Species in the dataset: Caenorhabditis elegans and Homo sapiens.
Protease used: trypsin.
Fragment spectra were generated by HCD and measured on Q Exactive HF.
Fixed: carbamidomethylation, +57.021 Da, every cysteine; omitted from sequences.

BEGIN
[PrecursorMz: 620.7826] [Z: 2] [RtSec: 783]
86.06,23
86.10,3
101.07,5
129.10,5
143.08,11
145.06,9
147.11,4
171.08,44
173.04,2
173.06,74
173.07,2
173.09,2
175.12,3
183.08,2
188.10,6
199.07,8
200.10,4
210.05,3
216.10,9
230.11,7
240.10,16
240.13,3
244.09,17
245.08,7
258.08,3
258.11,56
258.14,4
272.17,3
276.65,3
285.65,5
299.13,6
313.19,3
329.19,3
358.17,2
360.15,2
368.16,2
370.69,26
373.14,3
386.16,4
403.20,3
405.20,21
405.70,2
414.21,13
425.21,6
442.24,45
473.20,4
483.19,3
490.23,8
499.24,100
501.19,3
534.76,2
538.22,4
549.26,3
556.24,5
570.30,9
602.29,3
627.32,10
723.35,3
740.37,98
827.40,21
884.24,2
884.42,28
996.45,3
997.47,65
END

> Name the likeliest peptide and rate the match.
1. DGAP(ox)GSP(ox)GQP(ox)GPR (prob. 0.90)

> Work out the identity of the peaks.
101.07: imm(Q)
143.08: P(ox)G-CO internal
145.06: a2
171.08: P(ox)G internal
173.06: b2
175.12: y1
216.10: a3
240.10: P(ox)GS-H2O internal
244.09: b3
258.11: P(ox)GS internal
272.17: y2
299.13: P(ox)GQ internal
329.19: y3
370.69: y7++
386.16: SP(ox)GQ internal
405.20: y8-H2O++
405.70: y8-NH3++
414.21: y8++
425.21: y4-NH3
442.24: y4
473.20: a6
483.19: b6-H2O
490.23: y10-H2O++
499.24: y10++
501.19: b6
534.76: y11++
556.24: P(ox)GSP(ox)GQ internal
570.30: y5
627.32: y6
723.35: y7-NH3
740.37: y7
827.40: y8
884.42: y9
997.47: y10